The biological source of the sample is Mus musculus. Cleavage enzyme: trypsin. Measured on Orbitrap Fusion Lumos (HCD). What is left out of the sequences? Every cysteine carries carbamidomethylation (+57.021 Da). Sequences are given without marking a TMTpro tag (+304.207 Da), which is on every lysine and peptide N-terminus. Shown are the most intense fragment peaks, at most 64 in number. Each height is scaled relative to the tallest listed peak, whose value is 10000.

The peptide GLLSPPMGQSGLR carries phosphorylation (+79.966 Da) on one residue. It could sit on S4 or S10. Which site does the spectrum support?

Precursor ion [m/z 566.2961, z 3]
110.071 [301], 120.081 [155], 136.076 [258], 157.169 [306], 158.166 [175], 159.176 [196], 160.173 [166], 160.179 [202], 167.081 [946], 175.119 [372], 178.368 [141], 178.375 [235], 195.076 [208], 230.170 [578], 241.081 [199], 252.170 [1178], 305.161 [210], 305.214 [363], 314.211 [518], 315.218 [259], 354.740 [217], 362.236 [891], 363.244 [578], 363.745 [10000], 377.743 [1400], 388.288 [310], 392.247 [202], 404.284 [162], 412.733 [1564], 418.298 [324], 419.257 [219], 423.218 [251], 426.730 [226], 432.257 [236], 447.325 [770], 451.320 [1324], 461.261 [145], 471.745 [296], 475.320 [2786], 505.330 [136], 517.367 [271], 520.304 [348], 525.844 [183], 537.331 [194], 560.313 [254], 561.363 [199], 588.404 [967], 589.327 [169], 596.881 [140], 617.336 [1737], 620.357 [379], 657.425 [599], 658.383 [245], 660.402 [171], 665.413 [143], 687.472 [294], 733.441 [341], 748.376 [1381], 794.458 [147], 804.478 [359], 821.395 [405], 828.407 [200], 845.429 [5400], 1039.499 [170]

S4 accounts for y6 at 617.336, y7 at 748.376 and y8 at 845.429, which S10 cannot do. So it is S4: GLLS[+79.9663]PPMGQSGLR.

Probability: 99%
Annotation:
  845.429 y8
  475.320 b2
  617.336 y6
  748.376 y7
  588.404 b3
  362.236 b1
  447.325 a2
  657.425 b4-H3PO4
  175.119 y1
  305.214 intact tag
  471.745 y9^2
  560.313 y5
  423.218 y8^2
  432.257 y4
  828.407 y8-NH3